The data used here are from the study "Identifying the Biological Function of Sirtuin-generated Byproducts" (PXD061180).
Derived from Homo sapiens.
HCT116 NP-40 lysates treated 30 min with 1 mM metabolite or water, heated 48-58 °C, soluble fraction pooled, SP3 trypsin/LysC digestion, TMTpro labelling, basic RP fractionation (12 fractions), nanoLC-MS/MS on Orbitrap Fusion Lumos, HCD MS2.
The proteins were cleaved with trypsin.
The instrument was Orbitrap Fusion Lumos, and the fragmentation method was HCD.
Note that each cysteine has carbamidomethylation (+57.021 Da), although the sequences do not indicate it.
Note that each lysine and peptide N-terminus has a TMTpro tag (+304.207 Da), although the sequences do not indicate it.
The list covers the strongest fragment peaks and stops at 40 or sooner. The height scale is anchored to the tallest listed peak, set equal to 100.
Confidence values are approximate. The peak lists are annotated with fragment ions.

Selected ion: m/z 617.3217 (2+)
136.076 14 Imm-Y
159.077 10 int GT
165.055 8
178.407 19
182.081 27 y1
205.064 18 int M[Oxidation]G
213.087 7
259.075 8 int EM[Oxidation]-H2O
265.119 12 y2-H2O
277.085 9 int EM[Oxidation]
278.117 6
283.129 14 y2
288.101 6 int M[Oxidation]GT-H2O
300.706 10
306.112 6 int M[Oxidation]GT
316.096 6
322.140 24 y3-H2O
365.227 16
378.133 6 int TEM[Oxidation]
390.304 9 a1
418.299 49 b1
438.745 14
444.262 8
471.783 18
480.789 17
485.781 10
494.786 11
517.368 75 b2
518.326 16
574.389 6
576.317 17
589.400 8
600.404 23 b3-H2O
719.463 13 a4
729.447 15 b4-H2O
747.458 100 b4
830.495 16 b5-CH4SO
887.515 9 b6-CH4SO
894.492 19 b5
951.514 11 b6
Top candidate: LVTEM[Oxidation]GTY
Est. probability: 99%
Modified residues: oxidation on M5; Chemical formula: C48[13C]7H89N9[15N]2O18S; Monoisotopic mass: 1232.6283 Da; Mass error: +0.4 ppm; Intensity explained: 71%; Bond coverage: 6 of 7; Protein match: Coatomer subunit beta (COPB1, P53618); Location: 514-521; Taxon: Homo sapiens; Termini: one end was not made by the enzyme; Order not fixed by the main ion series: T3-E4